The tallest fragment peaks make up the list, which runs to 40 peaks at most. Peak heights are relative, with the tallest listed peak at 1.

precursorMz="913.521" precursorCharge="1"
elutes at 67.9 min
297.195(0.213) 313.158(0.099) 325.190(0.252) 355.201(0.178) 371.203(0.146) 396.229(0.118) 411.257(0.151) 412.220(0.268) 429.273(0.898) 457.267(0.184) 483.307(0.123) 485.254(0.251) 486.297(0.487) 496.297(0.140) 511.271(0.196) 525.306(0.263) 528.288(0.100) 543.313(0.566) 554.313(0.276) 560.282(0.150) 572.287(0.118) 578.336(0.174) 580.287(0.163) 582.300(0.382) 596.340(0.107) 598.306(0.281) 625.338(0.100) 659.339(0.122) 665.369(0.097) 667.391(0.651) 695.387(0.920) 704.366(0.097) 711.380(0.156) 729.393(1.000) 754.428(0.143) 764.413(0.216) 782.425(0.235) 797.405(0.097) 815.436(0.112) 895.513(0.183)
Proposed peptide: ALWGGPISL
Confidence: 0.99
Mods: none
Monoisotopic mass: 912.5069 Da
Share of listed intensity explained: 71%
Cleavages seen: 7 of 8
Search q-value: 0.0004
Species: Homo sapiens
Measured neutral mass: 912.514 Da
Stretches of unproven order: A1-L2
Peak identities:
297.195(0.213)(?) 313.158(0.099)(?) 325.190(0.252)(internal GGPI) 355.201(0.178)(internal GPIS) 371.203(0.146)(b_3) 396.229(0.118)(?) 411.257(0.151)(y_4-H2O) 412.220(0.268)(?) 429.273(0.898)(y_4) 457.267(0.184)(?) 483.307(0.123)(?) 485.254(0.251)(b_5) 486.297(0.487)(y_5) 496.297(0.140)(?) 511.271(0.196)(?) 525.306(0.263)(y_6-H2O) 528.288(0.100)(?) 543.313(0.566)(y_6) 554.313(0.276)(a_6) 560.282(0.150)(?) 572.287(0.118)(?) 578.336(0.174)(?) 580.287(0.163)(?) 582.300(0.382)(b_6) 596.340(0.107)(?) 598.306(0.281)(?) 625.338(0.100)(?) 659.339(0.122)(?) 665.369(0.097)(?) 667.391(0.651)(a_7) 695.387(0.920)(b_7) 704.366(0.097)(?) 711.380(0.156)(y_7-H2O) 729.393(1.000)(y_7) 754.428(0.143)(a_8) 764.413(0.216)(b_8-H2O) 782.425(0.235)(b_8) 797.405(0.097)(?) 815.436(0.112)(?) 895.513(0.183)(parent-H2O)

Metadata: Species: Homo sapiens. Sample conditions: material: pancreatic islets; clinical group: non-diabetic donor; treatment: none (untreated); extract: HLA class I-bound peptides (W6/32 immunoprecipitation). Was there a digestion step? No, the peptides were measured without protease treatment. Instrument used: timsTOF SCP.